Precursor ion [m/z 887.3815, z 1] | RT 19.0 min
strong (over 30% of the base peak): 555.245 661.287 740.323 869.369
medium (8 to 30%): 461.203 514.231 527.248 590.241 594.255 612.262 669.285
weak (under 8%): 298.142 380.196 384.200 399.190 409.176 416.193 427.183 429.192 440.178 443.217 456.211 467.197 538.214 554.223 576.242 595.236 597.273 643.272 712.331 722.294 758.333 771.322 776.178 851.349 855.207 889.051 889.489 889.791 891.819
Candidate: PEAEQGGAE
Probability correct: 99%
PTMs: none; Theoretical neutral mass: 886.3668 Da; Precursor mass error: +8.3 ppm; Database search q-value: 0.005; From protein: Y-box-binding protein 1 (YBX1, P67809); Precursor neutral mass: 886.374 Da
Assigned peaks: 461.203 -> y5+, 590.241 -> y6+, 661.287 -> y7+, 298.142 -> b3+, 427.183 -> b4+, 555.245 -> b5+, 612.262 -> b6+, 669.285 -> b7+, 740.323 -> b8+, 643.272 -> y7-H2O+, 409.176 -> b4-H2O+, 538.214 -> b5-NH3+, 594.255 -> b6-H2O+, 595.236 -> b6-NH3+, 399.190 -> a4+, 527.248 -> a5+, 712.331 -> a8+, 869.369 -> prec-H2O+

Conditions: The specimen is from Homo sapiens. Sample conditions: material: pancreatic islets; clinical group: non-diabetic donor; treatment: none (untreated); extract: HLA class I-bound peptides (W6/32 immunoprecipitation). Digestion: none; peptides measured without protease treatment. MS instrument: timsTOF SCP.